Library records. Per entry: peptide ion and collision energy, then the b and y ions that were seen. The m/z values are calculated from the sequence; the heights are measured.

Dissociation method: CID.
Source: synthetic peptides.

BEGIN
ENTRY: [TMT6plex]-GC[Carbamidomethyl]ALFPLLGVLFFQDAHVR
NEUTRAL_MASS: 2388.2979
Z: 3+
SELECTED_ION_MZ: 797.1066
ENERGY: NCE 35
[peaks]
274.187=4(y2) 411.246=10(y3) 436.722=4(y7++)
447.222=1(b2) 482.283=14(y4) 510.257=11(y8++)
518.259=4(b3) 566.799=11(y9++) 597.310=18(y5)
616.333=4(y10++) 631.344=26(b4) 644.844=6(y11++)
701.385=6(y12++) 725.369=25(y6) 757.928=3(y13++)
778.412=100(b5) 806.454=1(y14++) 872.437=47(y7)
879.988=3(y15++) 936.530=1(y16++) 972.049=1(y17++)
988.549=25(b7) 1019.506=62(y8) 1058.566=19(b17++)
1101.633=10(b8) 1108.100=17(b18++) 1132.590=36(y9)
1158.654=18(b9) 1231.658=6(y10) 1257.723=12(b10)
1288.680=19(y11) 1370.807=6(b11) 1401.764=3(y12)
1517.875=3(b12)
END

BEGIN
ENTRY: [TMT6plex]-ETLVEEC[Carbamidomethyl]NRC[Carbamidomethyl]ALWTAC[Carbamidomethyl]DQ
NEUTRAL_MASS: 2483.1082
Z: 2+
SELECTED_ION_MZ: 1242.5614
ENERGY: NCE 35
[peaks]
359.213=2(b1) 422.134=1(y3) 460.260=4(b2)
573.345=7(b3) 594.219=1(y5) 672.413=9(b4)
680.840=1(b9++) 697.801=2(y11++) 780.298=3(y6)
796.374=3(b11++) 801.456=10(b5) 852.916=9(b12++)
893.382=2(y7) 906.859=2(y14++) 930.498=5(b6)
945.956=17(b13++) 964.419=2(y8) 996.479=12(b14++)
1031.998=10(b15++) 1090.529=2(b7) 1112.013=12(b16++)
1124.450=4(y9) 1169.527=100(b17++) 1204.572=1(b8)
1280.551=2(y10) 1360.673=2(b9) 1394.594=1(y11)
1520.703=2(b10) 1554.625=4(y12) 1591.741=4(b11)
1683.667=5(y13) 1704.825=11(b12) 1812.710=4(y14)
1890.904=6(b13) 1911.778=3(y15) 1991.952=1(b14)
END

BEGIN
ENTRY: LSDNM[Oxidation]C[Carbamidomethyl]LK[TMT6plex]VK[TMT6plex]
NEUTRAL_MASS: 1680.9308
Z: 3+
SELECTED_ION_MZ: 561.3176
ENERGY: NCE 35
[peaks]
201.123=4(b2) 316.150=2(b3) 376.276=64(y1)
416.805=100(y3++) 430.193=3(b4) 473.347=42(y4++)
475.344=67(y2) 553.362=47(y5++) 577.229=10(b5)
604.304=34(b8++) 626.880=26(y6++) 653.838=30(b9++)
683.901=25(y7++) 737.259=2(b6) 741.415=51(y8++)
784.931=23(y9++) 832.602=4(y3) 850.343=5(b7)
END

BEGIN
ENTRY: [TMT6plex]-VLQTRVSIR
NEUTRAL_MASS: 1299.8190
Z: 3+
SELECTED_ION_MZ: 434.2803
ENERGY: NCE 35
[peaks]
175.119=58(y1) 188.121=2(y3++) 237.655=2(y4++)
288.203=8(y2) 315.706=4(y5++) 329.239=34(b1)
366.230=15(y6++) 375.235=45(y3) 414.269=68(b5++)
430.259=2(y7++) 442.323=35(b2) 463.803=6(b6++)
474.303=62(y4) 486.801=29(y8++) 507.319=100(b7++)
563.861=70(b8++) 570.381=38(b3) 630.405=1(y5)
671.429=10(b4) 1013.630=4(b7)
END

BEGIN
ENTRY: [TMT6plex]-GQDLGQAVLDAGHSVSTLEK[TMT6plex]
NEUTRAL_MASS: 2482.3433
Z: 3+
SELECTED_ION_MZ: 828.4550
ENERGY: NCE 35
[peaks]
287.192=1(b1) 360.229=1(y4++) 376.276=60(y1)
415.250=4(b2) 453.279=2(y6++) 505.318=12(y2)
530.277=13(b3) 565.324=10(y8++) 593.835=6(y9++)
618.402=17(y3) 629.354=10(y10++) 643.361=9(b4)
686.867=8(y11++) 700.383=6(b5) 719.450=100(y4)
743.409=9(y12++) 746.391=22(b13++) 789.907=25(b14++)
792.943=9(y13++) 806.482=31(y5) 839.442=3(b15++)
882.958=7(b16++) 892.491=4(y15++) 899.478=9(b7)
905.551=42(y6) 921.002=4(y16++) 933.481=2(b17++)
977.544=6(y17++) 990.023=7(b18++) 992.583=19(y7)
998.547=22(b8) 1035.057=3(y18++) 1099.087=3(y19++)
1111.631=7(b9) 1129.641=4(y8) 1186.663=4(y9)
1226.658=12(b10) 1257.700=1(y10) 1297.695=3(b11)
1354.716=8(b12) 1372.727=2(y11) 1485.811=2(y12)
END

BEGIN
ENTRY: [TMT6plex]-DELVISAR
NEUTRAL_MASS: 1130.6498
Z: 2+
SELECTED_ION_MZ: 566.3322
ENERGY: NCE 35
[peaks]
175.119=14(y1) 246.156=3(y2) 273.174=10(y5++)
333.188=7(y3) 345.197=45(b1) 394.237=2(y7++)
446.272=22(y4) 474.240=40(b2) 545.341=46(y5)
587.324=35(b3) 658.425=40(y6) 686.392=100(b4)
787.467=52(y7) 799.476=71(b5) 886.508=27(b6)
957.545=15(b7)
END

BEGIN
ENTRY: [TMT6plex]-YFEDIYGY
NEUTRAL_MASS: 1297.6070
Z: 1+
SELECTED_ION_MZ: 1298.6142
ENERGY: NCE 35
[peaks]
393.234=3(b1) 540.302=6(b2) 669.345=11(b3)
784.371=100(b4) 897.456=53(b5) 1060.519=52(b6)
1117.540=30(b7)
END

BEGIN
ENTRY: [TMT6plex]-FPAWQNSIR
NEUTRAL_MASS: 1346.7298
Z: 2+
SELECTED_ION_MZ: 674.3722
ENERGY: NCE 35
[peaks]
375.235=1(y3) 377.239=37(b1) 474.291=3(b2)
486.257=3(y8++) 489.278=3(y4) 545.328=9(b3)
617.337=3(y5) 731.408=8(b4) 803.416=6(y6)
859.466=10(b5) 874.453=9(y7) 971.506=100(y8)
973.509=6(b6) 1060.541=5(b7) 1173.625=6(b8)
END

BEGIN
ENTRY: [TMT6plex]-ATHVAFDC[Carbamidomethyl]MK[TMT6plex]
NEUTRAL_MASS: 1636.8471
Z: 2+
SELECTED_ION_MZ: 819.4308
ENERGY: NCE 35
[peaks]
301.207=11(b1) 355.213=2(b5++) 376.276=20(y1)
402.255=12(b2) 507.316=5(y2) 539.314=40(b3)
566.276=3(b8++) 618.807=5(y8++) 631.797=1(b9++)
638.382=52(b4) 667.347=100(y3) 669.331=11(y9++)
709.419=25(b5) 782.374=24(y4) 856.488=11(b6)
929.442=38(y5) 971.515=70(b7) 1000.479=88(y6)
1099.548=33(y7) 1131.545=5(b8) 1236.607=18(y8)
1262.586=7(b9) 1337.654=13(y9)
END

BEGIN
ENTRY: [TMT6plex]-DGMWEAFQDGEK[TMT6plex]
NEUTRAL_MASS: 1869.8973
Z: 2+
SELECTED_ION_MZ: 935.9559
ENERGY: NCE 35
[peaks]
345.197=13(b1) 376.276=18(y1) 402.219=7(b2)
505.318=8(y2) 533.259=17(b3) 562.340=100(y3)
677.367=13(y4) 719.338=16(b4) 805.425=10(y5)
848.381=38(b5) 919.418=17(b6) 952.494=17(y6)
1023.531=32(y7) 1066.487=17(b7) 1152.573=15(y8)
1194.545=12(b8) 1309.572=93(b9) 1338.653=15(y9)
1366.594=2(b10) 1469.693=3(y10) 1495.636=14(b11)
1526.715=19(y11)
END

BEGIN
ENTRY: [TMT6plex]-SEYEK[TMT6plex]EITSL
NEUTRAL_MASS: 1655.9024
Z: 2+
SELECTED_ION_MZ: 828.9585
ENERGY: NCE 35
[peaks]
317.202=3(b1) 446.245=12(b2) 548.308=9(b5++)
609.308=5(b3) 612.829=100(b6++) 669.371=81(b7++)
719.895=39(b8++) 738.351=16(b4) 763.411=22(b9++)
919.566=15(y6) 1048.609=5(y7) 1095.609=2(b5)
1211.672=12(y8) 1224.651=3(b6) 1337.735=3(b7)
1340.715=4(y9)
END

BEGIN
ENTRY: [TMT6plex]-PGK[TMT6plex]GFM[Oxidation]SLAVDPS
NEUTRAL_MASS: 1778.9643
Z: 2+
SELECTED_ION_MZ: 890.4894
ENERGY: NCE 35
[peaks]
646.875=4(b8++) 682.394=11(b9++) 731.928=10(b10++)
789.442=100(b11++) 837.968=2(b12++)
END

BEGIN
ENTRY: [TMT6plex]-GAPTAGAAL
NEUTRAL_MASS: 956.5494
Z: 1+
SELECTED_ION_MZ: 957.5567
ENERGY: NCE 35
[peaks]
358.229=8(b2) 455.282=4(b3) 556.329=20(b4)
600.335=7(y7) 627.366=37(b5) 684.388=33(b6)
755.425=89(b7) 826.462=100(b8)
END